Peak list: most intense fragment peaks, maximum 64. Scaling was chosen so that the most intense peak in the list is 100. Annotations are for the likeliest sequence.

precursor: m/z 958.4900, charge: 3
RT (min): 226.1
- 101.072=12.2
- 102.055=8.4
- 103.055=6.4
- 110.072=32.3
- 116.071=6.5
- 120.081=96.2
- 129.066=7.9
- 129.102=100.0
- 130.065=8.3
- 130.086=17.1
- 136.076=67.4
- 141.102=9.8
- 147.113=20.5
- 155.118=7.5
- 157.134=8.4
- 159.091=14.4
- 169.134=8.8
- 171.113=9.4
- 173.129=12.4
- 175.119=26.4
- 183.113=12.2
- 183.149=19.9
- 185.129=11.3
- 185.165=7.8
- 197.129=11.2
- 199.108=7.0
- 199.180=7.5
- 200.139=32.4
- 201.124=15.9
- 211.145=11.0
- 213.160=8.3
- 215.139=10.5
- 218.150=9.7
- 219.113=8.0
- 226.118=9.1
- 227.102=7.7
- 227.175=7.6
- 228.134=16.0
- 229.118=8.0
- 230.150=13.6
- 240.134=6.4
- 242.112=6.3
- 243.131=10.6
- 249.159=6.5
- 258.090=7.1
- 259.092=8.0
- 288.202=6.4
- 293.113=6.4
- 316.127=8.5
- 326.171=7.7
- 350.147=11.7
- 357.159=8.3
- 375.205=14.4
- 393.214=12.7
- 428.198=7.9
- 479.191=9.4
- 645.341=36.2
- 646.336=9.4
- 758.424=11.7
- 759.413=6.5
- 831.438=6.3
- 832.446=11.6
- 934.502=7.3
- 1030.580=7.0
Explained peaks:
147.113 y_1 +K
218.150 y_2 +A
645.341 y_6
758.424 y_7 +L
230.150 b_2 +TK
393.214 b_3 +Y
934.502 b_7
129.102 y_1-H2O
130.086 y_1-NH3
200.139 y_2-H2O
201.124 y_2-NH3
375.205 b_3-H2O
357.159 int PC[Carbamidomethyl]V
428.198 int PC[Carbamidomethyl]VA
479.191 int YWE
102.055 immonium E
136.076 immonium Y
159.091 immonium W
Peptide matches:
  TKYWELIYEDSM[Oxidation]DLIAKLPC[Carbamidomethyl]VAAK [highly likely, 90%]
Modified residues: oxidation on M12 and carbamidomethylation on C20; Molecular formula: C131H205N29O39S2; Theoretical neutral mass: 2872.4391 Da; Intensity explained: 43%; Protein match: Citrate synthase, mitochondrial (CS, O75390); Location: 192-215; Species: Homo sapiens

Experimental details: This sample is of Homo sapiens origin. Sample conditions: strain: HUVEC (primary human umbilical vein endothelial cells); material: endothelial cells; treatment: interleukin 1-beta; extract: cytoplasmic fraction; method: Q Exactive, data-dependent acquisition, label-free. Protease: trypsin. Tandem mass spectra were obtained by HCD.